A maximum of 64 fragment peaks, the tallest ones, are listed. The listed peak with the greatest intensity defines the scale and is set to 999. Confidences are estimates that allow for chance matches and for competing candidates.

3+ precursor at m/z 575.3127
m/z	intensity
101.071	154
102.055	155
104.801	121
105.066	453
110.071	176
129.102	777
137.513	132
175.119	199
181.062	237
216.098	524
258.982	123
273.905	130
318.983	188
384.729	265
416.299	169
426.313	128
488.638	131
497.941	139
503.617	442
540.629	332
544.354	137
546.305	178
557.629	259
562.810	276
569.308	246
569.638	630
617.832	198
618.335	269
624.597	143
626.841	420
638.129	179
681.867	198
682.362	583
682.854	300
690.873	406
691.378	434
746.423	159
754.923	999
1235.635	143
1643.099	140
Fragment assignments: 101.071 imm(Q); 110.071 imm(H); 175.119 y1; 216.098 b2; 384.729 y6++; 416.299 y3; 503.617 y12+++; 544.354 y4; 546.305 y13+++; 562.810 y9++; 569.308 precursor-H2O+++; 569.638 precursor-NH3+++; 617.832 y10-H2O++; 618.335 y10-NH3++; 626.841 y10++; 681.867 y11-H2O++; 682.362 y11-NH3++; 690.873 y11++; 691.378 y11++ isotope; 754.923 y12++; 1235.635 y10-NH3
Peptide call: SQKQQLQDSHQKIR
Est. probability: 0.99
Next best: none
Elemental formula: C71H122N26O24 | Error: +2.2 ppm | Backbone bonds with an ion: 9 of 13

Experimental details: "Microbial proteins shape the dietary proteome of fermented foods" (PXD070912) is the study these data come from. Conditions of this sample: material: tempeh; extract: SDS lysate, S-Trap tryptic peptides. The protein sample was treated with trypsin for digestion. Acquisition details: instrument Orbitrap Exploris 480, fragmentation HCD.